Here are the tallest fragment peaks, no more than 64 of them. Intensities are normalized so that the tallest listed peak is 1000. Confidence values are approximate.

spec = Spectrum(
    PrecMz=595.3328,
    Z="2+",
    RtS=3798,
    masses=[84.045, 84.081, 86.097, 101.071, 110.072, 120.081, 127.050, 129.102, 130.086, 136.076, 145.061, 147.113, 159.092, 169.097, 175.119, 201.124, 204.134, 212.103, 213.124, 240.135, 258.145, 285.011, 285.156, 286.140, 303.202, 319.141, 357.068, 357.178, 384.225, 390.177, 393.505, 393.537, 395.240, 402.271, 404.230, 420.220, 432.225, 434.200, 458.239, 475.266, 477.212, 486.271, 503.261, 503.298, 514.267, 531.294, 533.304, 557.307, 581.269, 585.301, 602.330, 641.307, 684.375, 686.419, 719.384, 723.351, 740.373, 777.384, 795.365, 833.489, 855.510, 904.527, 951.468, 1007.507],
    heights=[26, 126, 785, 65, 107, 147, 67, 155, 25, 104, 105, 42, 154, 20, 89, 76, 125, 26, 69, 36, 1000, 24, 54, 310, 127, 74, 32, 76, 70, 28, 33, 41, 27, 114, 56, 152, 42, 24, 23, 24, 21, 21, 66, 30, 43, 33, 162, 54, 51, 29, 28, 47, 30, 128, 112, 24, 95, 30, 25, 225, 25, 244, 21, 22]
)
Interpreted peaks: 84.08 [Imm-K-NH3], 86.10 [Imm-L/I], 120.08 [Imm-F], 129.10 [y1-H2O+], 130.09 [y1-NH3+], 145.06 [a1+], 147.11 [y1+], 204.13 [y2+], 258.15 [a2+], 285.16 [int GNI], 286.14 [b2+], 303.20 [y3+], 319.14 [int FGN], 357.18 [b3+], 384.23 [int GNIV], 390.18 [int AFGN], 402.27 [y4+], 432.23 [int FGNI], 686.42 [y7+], 833.49 [y8+], 904.53 [y9+]
Candidate sequences:
1. [+57.0215]-DLAFGNIVVGK	0.70
Measured neutral mass: 1188.651 Da

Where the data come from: Biological source: Schistosoma mansoni. Digestion: trypsin.